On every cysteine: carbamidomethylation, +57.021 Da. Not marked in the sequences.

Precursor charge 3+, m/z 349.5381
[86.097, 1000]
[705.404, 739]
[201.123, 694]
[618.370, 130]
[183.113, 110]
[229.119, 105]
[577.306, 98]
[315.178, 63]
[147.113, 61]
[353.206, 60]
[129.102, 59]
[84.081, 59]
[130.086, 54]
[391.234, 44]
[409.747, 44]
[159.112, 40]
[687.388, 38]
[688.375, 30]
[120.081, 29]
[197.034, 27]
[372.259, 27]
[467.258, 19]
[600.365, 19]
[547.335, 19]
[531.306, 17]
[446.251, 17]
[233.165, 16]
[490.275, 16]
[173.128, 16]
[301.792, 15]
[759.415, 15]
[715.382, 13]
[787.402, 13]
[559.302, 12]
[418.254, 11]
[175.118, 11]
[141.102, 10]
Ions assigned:
y1	147.113
y3	391.234
y4	547.335
y5	618.370
y6	705.404
y6^2	353.206
y7^2	409.747
y8^2	467.258
b2	229.119
y1-H2O	129.102
y1-NH3	130.086
y6-H2O	687.388
y6-NH3	688.375
a2	201.123
internal SAR	315.178
imm(K-NH3)	84.081
imm(L/I)	86.097
imm(F)	120.081
Match: LDLSARPFK, confident, 99%
Molecular formula: C48H79N13O13 | Bond coverage: 7 of 8 | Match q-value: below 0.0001 | Protein's organism: Sordaria macrospora

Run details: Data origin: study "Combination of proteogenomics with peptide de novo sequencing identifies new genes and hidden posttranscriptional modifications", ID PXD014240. Species of origin: Sordaria macrospora. Experimental condition: strain: R19027 (wild type); genotype: wild type; genome: PRJNA391581; material: mycelium; time: 7 days; medium: BMM liquid medium; method: trypsin digestion, pH 8. Cleavage enzyme: trypsin.